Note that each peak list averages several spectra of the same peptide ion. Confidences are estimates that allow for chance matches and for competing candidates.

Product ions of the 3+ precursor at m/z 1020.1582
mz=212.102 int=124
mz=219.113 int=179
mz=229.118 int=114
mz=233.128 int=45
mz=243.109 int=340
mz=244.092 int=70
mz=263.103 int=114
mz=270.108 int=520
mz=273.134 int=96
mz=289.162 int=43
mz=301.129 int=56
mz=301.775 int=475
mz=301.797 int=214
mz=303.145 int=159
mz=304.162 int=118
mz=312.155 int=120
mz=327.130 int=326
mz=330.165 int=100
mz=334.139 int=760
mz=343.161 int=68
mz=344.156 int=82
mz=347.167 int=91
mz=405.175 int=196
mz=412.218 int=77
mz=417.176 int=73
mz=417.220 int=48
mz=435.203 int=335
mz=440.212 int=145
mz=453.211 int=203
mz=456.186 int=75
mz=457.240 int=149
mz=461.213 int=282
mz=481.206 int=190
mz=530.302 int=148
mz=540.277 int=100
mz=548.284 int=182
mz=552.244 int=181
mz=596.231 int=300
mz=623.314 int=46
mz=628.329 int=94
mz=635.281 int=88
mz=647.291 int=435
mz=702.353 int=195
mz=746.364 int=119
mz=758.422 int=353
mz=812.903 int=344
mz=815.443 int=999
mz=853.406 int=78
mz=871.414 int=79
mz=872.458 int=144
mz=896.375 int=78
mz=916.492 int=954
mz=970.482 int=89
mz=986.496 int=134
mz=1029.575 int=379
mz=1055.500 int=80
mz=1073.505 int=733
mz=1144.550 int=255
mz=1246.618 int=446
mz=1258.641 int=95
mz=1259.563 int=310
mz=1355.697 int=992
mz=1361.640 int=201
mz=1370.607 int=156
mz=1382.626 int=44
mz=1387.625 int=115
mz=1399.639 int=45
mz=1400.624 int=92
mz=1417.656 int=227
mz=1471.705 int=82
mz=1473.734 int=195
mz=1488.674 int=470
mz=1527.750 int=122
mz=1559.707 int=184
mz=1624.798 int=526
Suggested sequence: DLTINALAQDDN(deam)GEIIDPYNGLGDLQNR - very high
Formula: C129H204N36O50
Matched intensity: 17%
Bonds covered: 12 of 27
Matched peaks:
* 229.118 = b2
* 289.162 = y2
* 312.155 = b3-H2O
* 330.165 = b3
* 417.220 = y3
* 530.302 = y4
* 628.329 = b6
* 702.353 = y6
* 815.443 = y7
* 872.458 = y8
* 986.496 = y9
* 1246.618 = y11
* 1361.640 = y12

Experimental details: The sample under study is from Escherichia coli. Dissociation method: HCD.